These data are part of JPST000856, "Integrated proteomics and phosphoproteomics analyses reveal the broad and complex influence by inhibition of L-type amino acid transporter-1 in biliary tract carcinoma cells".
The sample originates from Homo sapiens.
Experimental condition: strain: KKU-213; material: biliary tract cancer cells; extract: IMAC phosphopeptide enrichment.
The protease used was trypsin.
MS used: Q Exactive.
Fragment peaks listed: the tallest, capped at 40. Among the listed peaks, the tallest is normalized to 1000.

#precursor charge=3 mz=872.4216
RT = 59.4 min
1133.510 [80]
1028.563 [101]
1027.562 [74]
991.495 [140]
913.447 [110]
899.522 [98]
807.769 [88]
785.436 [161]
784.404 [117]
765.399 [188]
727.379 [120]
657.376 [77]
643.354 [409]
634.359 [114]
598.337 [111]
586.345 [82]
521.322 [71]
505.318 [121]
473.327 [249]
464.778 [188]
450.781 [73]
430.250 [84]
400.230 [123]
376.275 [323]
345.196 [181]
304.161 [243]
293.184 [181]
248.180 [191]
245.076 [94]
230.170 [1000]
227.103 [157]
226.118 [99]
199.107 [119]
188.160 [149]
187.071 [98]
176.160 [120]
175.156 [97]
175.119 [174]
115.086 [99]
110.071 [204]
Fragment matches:
whole tag: 230.17
b1: 345.20
y1: 376.28
b4++: 464.78
y2: 505.32
b5++: 521.32
y3: 634.36
b7++: 643.35
y8-H3PO4: 1133.51
Top hit: [TMT6plex]-DK[TMT6plex]PEIEDVGS[Phospho]DEEEEK[TMT6plex]
Confidence: very high, 99%
Molecular formula: C99[13C]12H179N21[15N]3O45P | Monoisotopic mass: 2614.2507 Da | Mass error: -3.0 ppm | Explained intensity: 38% | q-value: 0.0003 | Neutral mass: 2614.243 Da | Order not shown by the fragments: K2-E4, E6-D7, V8-E13